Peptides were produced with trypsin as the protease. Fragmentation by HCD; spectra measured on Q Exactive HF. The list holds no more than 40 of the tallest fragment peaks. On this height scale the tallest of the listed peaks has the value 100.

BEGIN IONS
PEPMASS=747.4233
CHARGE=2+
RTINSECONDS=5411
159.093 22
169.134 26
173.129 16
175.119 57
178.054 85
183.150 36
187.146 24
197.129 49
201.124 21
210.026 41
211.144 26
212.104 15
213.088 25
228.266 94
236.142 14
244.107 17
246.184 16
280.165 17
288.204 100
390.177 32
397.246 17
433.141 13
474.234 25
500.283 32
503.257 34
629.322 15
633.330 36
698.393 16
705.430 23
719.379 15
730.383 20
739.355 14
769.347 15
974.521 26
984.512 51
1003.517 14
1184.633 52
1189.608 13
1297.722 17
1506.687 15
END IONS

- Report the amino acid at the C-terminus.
  That is arginine (R).

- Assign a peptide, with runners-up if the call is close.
  VPISINQLEPDIR
Match probability: 0.99
Other candidates: nothing close

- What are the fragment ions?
  288.204 y2 | 175.119 y1 | 1184.633 y10 | 984.512 y8 | 197.129 b2 | 500.283 y4 | 169.134 a2 | 397.246 b4 | 1297.722 y11 | 629.322 y5 | 1189.608 b11-NH3

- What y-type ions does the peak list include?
  y1, y2, y4, y5, y8, y10 and y11.